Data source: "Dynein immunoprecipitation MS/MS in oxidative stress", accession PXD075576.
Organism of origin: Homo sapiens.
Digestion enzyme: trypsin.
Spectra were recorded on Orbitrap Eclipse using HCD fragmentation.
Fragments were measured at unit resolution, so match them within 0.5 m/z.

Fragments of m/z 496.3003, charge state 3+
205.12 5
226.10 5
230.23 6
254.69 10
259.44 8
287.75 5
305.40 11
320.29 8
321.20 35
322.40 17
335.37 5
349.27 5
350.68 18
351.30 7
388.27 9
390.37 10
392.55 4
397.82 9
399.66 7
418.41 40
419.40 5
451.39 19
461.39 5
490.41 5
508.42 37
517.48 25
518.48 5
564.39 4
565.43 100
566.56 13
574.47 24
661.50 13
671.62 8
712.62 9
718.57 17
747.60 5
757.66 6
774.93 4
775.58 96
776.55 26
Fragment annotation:
451.39  y1+ +K[+304.2071]
508.42  y2+ +G
254.69  y2++
565.43  y3+ +G
712.62  y4+ +F
418.41  b1+ +[+304.2071]-L
517.48  b2+ +V
574.47  b3+ +G
661.50  b4+ +S
718.57  b5+ +G
775.58  b6+ +G
388.27  b6++
390.37  a1+
419.40  b1+ iso1
518.48  b2+ iso1
566.56  y3+ iso1
776.55  b6+ iso1
Candidate peptides:
* [+304.2071]-LVGSGGFGGK[+304.2071] [99%]
Molecular formula: C55[13C]14H113N13[15N]4O18; Backbone bonds with an ion: 9 of 9; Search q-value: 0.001; Protein: Peroxisomal multifunctional enzyme type 2 (HSD17B4, P51659); Taxon: Homo sapiens; Precursor neutral mass: 1485.879 Da; Peptide ends: one end was not made by the enzyme; Residues whose order the peaks leave open: none